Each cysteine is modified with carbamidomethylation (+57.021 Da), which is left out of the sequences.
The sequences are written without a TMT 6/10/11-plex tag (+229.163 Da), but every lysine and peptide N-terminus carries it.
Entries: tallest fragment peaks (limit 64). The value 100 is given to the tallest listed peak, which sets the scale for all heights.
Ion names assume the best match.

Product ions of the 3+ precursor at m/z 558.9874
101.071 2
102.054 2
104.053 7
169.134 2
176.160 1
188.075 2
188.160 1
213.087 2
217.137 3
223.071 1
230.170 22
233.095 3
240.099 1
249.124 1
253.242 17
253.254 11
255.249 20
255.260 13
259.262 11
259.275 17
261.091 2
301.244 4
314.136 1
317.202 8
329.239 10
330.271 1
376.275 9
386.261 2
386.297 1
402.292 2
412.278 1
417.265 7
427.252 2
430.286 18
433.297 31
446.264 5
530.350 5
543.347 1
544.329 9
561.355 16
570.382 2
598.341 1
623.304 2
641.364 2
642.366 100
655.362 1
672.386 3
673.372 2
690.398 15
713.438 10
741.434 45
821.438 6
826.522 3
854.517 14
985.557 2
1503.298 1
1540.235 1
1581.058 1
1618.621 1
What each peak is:
101.071 → immonium Q
102.054 → immonium E
104.053 → immonium M
213.087 → internal PD
230.170 → intact tag
233.095 → internal ME-CO
261.091 → internal ME
301.244 → a1
314.136 → internal TPD
329.239 → b1
376.275 → y1
402.292 → a2
412.278 → b2-H2O
430.286 → b2
433.297 → y2
543.347 → y3-H2O
544.329 → y3-NH3
561.355 → y3
642.366 → b4
672.386 → y4-H2O
673.372 → y4-NH3
690.398 → y4
713.438 → a5
741.434 → b5
821.438 → y5
826.522 → a6
854.517 → b6
985.557 → b7
Rank 1: VTPDVLMEQGK
Assignment confidence: 99%
Next best: -
Modifications: only the fixed ones | Molecular formula: C68[13C]8H129N15[15N]2O22S | Calculated mass: 1673.9428 Da | Matched intensity: 70% | Bond coverage: 9 of 10 | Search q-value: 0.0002 | Precursor neutral mass: 1673.940 Da | Order not shown by the fragments: P3-D4

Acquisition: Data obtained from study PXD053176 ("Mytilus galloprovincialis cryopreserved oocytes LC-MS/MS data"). The material is from Mytilus galloprovincialis. Protease: trypsin. Instrument used: LTQ Orbitrap Elite.